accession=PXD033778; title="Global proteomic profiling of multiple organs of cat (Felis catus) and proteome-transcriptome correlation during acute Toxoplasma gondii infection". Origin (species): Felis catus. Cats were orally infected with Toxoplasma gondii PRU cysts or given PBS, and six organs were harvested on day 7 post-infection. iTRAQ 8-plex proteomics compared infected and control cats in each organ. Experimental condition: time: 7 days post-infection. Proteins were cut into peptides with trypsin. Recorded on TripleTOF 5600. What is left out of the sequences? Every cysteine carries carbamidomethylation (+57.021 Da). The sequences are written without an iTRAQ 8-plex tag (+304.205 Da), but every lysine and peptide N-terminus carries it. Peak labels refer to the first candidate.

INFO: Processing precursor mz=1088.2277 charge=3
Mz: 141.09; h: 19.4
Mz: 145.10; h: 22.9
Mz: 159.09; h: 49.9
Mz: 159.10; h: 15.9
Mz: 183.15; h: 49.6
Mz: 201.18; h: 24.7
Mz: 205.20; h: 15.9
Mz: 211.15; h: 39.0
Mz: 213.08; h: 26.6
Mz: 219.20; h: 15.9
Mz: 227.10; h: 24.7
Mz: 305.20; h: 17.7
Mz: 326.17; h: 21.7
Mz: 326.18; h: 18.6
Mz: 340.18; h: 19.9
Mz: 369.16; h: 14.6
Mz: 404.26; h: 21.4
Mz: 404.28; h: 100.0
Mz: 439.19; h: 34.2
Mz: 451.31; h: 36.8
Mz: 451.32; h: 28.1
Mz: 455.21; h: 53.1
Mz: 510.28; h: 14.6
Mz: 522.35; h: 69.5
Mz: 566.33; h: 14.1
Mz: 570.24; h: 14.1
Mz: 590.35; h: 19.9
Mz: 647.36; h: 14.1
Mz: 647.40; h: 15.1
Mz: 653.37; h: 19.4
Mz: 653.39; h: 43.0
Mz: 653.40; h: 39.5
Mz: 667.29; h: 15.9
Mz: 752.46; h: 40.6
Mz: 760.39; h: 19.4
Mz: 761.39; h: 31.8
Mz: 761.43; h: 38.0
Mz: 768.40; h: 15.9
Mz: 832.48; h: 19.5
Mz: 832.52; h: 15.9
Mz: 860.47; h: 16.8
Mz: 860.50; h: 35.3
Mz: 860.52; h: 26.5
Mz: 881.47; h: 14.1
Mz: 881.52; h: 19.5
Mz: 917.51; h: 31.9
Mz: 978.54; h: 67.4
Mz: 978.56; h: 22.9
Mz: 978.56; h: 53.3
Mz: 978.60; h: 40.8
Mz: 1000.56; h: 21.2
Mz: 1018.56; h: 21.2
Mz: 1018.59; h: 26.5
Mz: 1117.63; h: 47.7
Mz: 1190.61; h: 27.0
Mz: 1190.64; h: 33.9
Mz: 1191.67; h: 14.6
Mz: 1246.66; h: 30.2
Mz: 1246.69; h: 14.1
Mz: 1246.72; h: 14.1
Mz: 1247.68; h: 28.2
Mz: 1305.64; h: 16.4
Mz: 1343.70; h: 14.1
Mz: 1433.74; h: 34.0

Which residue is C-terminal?
Lysine, i.e. K.

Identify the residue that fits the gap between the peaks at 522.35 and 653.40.
The gap comes to 131.05. The residue that fits is methionine (M), residue mass 131.04.

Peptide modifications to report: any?
No reportable modification.

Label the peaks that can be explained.
451.32 y1 +K | 522.35 y2 +A | 653.40 y3 +M | 752.46 y4 +V | 881.52 y5 +E | 978.56 y6 +P | 1190.64 y8 +PD | 1305.64 y9 +D | 404.28 b1 +V | 590.35 b2 +W | 761.43 b4 +GN | 860.50 b5 +V | 917.51 b6 +G | 1018.56 b7 +T | 1117.63 b8 +V | 1246.66 b9 +E | 1000.56 b7-H2O | 455.21 internal-DPIE | 667.29 internal-PIEDPD | 159.09 imm(W)

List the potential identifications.
VWGNVGTVEWADPIEDPDPEVMAK
Probability: 0.99